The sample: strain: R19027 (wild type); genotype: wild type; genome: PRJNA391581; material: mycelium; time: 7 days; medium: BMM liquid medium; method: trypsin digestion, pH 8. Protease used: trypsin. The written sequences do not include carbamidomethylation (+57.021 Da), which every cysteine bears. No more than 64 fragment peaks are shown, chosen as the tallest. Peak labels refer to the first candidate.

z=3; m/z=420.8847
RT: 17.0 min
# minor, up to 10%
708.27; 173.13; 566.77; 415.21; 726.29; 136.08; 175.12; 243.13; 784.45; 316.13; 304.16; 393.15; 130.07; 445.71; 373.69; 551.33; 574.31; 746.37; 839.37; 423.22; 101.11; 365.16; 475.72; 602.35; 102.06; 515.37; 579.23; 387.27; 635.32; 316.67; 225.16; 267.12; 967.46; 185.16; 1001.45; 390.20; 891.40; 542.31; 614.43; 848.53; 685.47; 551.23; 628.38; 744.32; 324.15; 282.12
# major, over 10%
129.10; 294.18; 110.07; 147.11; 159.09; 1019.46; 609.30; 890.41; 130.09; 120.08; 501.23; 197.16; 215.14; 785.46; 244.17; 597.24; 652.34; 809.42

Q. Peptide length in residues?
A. The peptide is 10 residues long.

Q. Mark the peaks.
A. 147.11 is y1 +K, 294.18 is y2 +F, 423.22 is y3 +E, 609.30 is y4 +W, 746.37 is y5 +H, 373.69 is y5^2+, 890.41 is y7 +GS, 445.71 is y7^2+, 1019.46 is y8 +E, 566.77 is y9^2+ +I, 652.34 is b6, 967.46 is b8 +WE, 129.10 is y1-H2O, 130.09 is y1-NH3, 1001.45 is y8-H2O, 501.23 is y8-H2O^2+, 225.16 is b2-NH3, 635.32 is b6-NH3, 475.72 is b8-NH3^2+, 101.11 is a1, 415.21 is p-NH3^3+, 215.14 is internal-IE-CO, 243.13 is internal-IE, 282.12 is internal-GSH, 316.13 is internal-WE, 324.15 is internal-HW, 102.06 is immonium E, 110.07 is immonium H, 120.08 is immonium F, 159.09 is immonium W

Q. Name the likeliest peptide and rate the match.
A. KIEGSHWEFK (high)
Likely also present: KANVYAVKVLR, 3+, precursor 420.93. Ions: 175.12 is y1, 387.27 is y3, 515.37 is y4, 614.43 is y5, 685.47 is y6